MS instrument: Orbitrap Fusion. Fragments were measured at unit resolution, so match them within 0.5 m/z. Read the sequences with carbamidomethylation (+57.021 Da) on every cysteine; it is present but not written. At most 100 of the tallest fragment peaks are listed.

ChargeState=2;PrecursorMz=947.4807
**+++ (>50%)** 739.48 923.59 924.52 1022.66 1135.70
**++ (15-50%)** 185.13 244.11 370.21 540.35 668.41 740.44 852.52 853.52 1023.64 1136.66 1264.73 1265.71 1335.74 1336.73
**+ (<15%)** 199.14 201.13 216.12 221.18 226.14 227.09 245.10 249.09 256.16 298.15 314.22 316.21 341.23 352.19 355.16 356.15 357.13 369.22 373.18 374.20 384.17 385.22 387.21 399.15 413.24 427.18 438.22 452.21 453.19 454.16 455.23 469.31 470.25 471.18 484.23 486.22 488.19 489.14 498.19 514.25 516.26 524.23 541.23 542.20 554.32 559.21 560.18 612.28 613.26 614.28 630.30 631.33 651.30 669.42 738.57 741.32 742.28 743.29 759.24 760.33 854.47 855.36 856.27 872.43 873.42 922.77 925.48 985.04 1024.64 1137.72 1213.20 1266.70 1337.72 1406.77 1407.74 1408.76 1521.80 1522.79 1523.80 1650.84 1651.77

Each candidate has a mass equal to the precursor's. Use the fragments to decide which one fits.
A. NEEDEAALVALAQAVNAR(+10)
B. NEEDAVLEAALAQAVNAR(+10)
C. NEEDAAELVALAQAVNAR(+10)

Answer: C, NEEDAAELVALAQAVNAR(+10). b and y ions that find a matching peak: 19 for A, 18 for B and 23 for C.

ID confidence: near certain
Peaks accounted for:
185.13: y1
216.12: a2
226.14: b2-H2O
244.11: b2
256.16: y2
352.19: y3-H2O
355.16: b3-H2O
356.15: b3-NH3
370.21: y3
373.18: b3
452.21: y4-NH3
469.31: y4
471.18: b4-NH3
488.19: b4
489.14: b4 isotope
540.35: y5
559.21: b5
560.18: b5 isotope
612.28: b6-H2O
613.26: b6-NH3
614.28: b6-NH3 isotope
630.30: b6
631.33: b6 isotope
651.30: y6-NH3
668.41: y6
669.42: y6 isotope
739.48: y7
740.44: y7 isotope
742.28: b7-NH3
759.24: b7
760.33: b7 isotope
852.52: y8
853.52: y8 isotope
872.43: b8
873.42: b8 isotope
923.59: y9
924.52: y9 isotope
1022.66: y10
1023.64: y10 isotope
1135.70: y11
1136.66: y11 isotope
1264.73: y12
1265.71: y12 isotope
1335.74: y13
1336.73: y13 isotope
1406.77: y14
1407.74: b14-H2O
1521.80: y15
1522.79: y15 isotope
1650.84: y16
1651.77: y16 isotope